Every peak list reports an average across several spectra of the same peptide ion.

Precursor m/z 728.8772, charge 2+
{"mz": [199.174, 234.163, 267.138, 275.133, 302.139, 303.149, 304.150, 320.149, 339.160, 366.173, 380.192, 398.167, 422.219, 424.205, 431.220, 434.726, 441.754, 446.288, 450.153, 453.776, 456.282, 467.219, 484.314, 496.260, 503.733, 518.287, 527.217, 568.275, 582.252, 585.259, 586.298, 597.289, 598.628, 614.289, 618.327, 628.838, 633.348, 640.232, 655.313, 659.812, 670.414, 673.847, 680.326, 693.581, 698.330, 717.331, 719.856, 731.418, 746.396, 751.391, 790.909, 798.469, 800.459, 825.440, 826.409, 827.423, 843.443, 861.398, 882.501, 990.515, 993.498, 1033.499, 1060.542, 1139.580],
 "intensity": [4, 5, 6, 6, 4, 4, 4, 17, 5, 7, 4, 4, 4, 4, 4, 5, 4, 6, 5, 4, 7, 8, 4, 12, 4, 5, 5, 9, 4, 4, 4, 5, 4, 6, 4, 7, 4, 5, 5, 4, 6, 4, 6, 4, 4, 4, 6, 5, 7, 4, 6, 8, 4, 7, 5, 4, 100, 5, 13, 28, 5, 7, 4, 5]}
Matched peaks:
302.14,b3-H2O
320.15,b3
422.22,y8(2+)
446.29,y4
467.22,b4
586.30,a5
614.29,b5
719.86,parent-H2O(2+)
746.40,y7
825.44,y8-H2O
826.41,y8-NH3
827.42,y8-NH3 iso1
843.44,y8
990.52,y9
Top candidate: ATFFFPNGEVSIK
Certainty: very likely, 90%
PTMs: none; Elemental formula: C70H101N15O19

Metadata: The sample was taken from Zea mays. Peptides were fragmented with CID.